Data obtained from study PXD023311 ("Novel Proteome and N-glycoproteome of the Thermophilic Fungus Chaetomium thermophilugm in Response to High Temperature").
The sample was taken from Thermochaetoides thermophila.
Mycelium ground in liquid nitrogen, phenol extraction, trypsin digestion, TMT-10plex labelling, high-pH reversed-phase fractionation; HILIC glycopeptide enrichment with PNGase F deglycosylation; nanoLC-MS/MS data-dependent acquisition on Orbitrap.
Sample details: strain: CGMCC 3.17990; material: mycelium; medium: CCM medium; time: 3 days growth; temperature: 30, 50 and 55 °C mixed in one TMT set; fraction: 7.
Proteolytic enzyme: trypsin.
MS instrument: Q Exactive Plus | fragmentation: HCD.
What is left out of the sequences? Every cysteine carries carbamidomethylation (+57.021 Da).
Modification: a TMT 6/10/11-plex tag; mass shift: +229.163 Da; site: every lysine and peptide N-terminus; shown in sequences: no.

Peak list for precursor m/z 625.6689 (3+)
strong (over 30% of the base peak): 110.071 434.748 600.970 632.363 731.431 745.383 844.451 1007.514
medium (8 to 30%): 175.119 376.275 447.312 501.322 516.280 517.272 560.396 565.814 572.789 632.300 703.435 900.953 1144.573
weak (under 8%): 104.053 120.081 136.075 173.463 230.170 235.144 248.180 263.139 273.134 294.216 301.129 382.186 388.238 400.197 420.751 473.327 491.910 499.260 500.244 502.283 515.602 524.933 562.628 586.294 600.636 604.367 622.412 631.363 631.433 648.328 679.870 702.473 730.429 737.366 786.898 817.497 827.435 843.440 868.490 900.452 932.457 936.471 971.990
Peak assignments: 175.119 [y1], 517.272 [y4], 632.300 [y5], 745.383 [y6], 844.451 [y7], 1007.514 [y8], 1144.573 [y9], 572.789 [y9++], 515.602 [y13+++], 388.238 [b2], 501.322 [b3], 632.363 [b4], 731.431 [b5], 868.490 [b6], 434.748 [b6++], 516.280 [b7++], 565.814 [b8++], 679.870 [b10++], 499.260 [y4-H2O], 500.244 [y4-NH3], 473.327 [a3], 604.367 [a4], 703.435 [a5], 235.144 [internal YV-CO], 263.139 [internal YV], 273.134 [internal HY-CO], 301.129 [internal HY], 400.197 [internal VHY], 104.053 [immonium M], 110.071 [immonium H], 136.075 [immonium Y], 230.170 [whole tag]
Call: TGIMVHYVIDQVDR (very high, 99%)
Mods: only the fixed ones | Formula: C80[13C]4H136N21[15N]O24S | Calculated mass: 1873.9923 Da | Error: -4.0 ppm | Share of listed intensity explained: 77% | Bonds covered: 11 of 13 | From protein: Phosphoribosylglycinamide formyltransferase (CTHT_0069060, G0SH82) | Location: 243-256 | Precursor neutral mass: 1873.985 Da | Order not fixed by the main ion series: Q11-D13